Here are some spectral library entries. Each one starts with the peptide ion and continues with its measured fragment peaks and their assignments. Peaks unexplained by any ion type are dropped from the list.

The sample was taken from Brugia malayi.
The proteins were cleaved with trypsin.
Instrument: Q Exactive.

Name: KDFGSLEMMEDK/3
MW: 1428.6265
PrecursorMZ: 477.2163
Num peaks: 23
102.055 801 imm E
104.053 987 imm M
120.081 965 imm F
129.102 999 y1-18
130.086 470 y1-17
147.112 468 y1
226.119 159 b2-18
227.102 141 b2-17
244.128 237 b2
262.139 592 y2
320.124 104 internal-DFG
327.134 98 y5^2
373.169 381 y3-18
391.179 187 y3
517.238 274 b5-18
522.222 530 y4
535.250 464 b5
630.321 98 b6-18
648.333 308 b6
653.262 596 y5
764.294 225 y6-18
777.376 170 b7
782.303 219 y6
Est. probability: 99%

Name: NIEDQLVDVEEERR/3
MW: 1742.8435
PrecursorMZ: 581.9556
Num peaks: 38
101.071 124 imm Q
102.055 163 imm E
112.087 59 imm R-17
166.113 30 y2^2
175.118 218 y1
185.164 45 internal-LV-28
187.107 49 internal-VD-28
200.139 983 a2
211.107 36 b2-17
213.159 32 internal-LV
215.102 38 internal-VD
227.066 105 internal-ED-18
228.134 161 b2
244.092 153 internal-DQ
245.076 46 internal-ED
331.219 74 y2
355.124 105 internal-EDQ-18
357.176 55 b3
373.134 84 internal-EDQ
409.210 256 y6^2
460.262 29 y3
466.724 59 y7^2
516.258 84 y8^2
572.278 35 y4-17
572.799 90 y9^2
627.822 35 y10-18^2
628.317 74 y10-17^2
636.828 191 y10^2
694.342 303 y11^2
701.319 44 y5-17
749.857 147 y12-18^2
758.863 999 y12^2
800.386 45 y6-17
815.404 33 y13^2
817.413 57 y6
915.414 80 y7-17
932.440 33 y7
1014.483 45 y8-17
Est. probability: 99%

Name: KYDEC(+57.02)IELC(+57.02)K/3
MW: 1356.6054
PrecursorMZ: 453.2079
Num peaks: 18
102.055 382 imm E
129.102 979 y1-18
130.086 390 y1-17
133.043 934 imm C(cam)
136.076 253 imm Y
147.113 603 y1
289.133 170 y2-18
290.116 161 y2-17
307.143 999 y2
407.192 203 b3
420.227 475 y3
531.259 453 y4-18
536.235 260 b4
549.270 918 y4
662.354 232 y5
678.253 147 b5-18
696.265 645 b5
809.347 123 b6
Est. probability: 99%

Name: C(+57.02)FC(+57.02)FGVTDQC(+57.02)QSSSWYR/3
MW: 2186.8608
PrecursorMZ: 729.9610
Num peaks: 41
101.071 570 imm Q
120.080 529 imm F
133.042 796 a1
136.075 396 imm Y
158.092 199 y1-17
159.091 624 imm W
175.118 537 y1
189.085 84 internal-TD-28
201.123 141 internal-VT
205.096 101 internal-FG
217.081 410 internal-TD
244.091 253 internal-DQ
274.117 95 internal-SW
280.110 999 a2
289.095 230 internal-QC(+57.02)
308.105 398 b2
321.154 233 y2-17
338.181 408 y2
345.140 273 internal-TDQ
365.126 217 internal-C(+57.02)FG
464.193 111 internal-C(+57.02)FGV
468.135 448 b3
524.258 189 y3
528.714 89 y8-17^2
537.224 114 y8^2
592.250 85 y9-18^2
601.251 135 y9^2
611.291 214 y4
615.201 87 b4
672.227 158 b5
698.323 492 y5
709.291 147 y11^2
743.298 152 a6
771.289 394 b6
785.354 823 y6
895.401 118 y7-18
913.413 622 y7
1056.413 89 y8-17
1073.445 452 y8
1184.468 103 y9-17
1201.499 85 y9
Est. probability: 99%

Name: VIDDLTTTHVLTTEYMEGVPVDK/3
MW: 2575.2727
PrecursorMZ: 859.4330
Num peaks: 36
102.055 97 imm E
104.053 87 imm M
110.071 266 imm H
129.102 170 y1-18
130.086 98 y1-17
136.076 355 imm Y
147.112 171 y1
169.133 318 internal-VP-28
185.092 86 internal-TT-18
185.164 901 a2
197.128 130 internal-VP
203.102 56 internal-TT
209.139 61 internal-HV-28
213.159 300 b2
237.134 84 internal-HV
262.139 458 y2
312.154 257 internal-PVD
318.111 89 internal-MEG
328.186 47 b3
330.164 67 internal-DLT
344.144 136 internal-IDD
361.207 90 y3
440.249 60 y4-18
443.212 113 b4
458.259 999 y4
557.328 56 y5
614.347 188 y6
725.379 72 y7-18
743.390 151 y7
874.428 116 y8
996.496 130 b9
1037.492 120 y9
1166.530 54 y10
1182.567 184 y21^2
1183.064 313 y21^2 M+1
1539.772 86 b14
Est. probability: 99%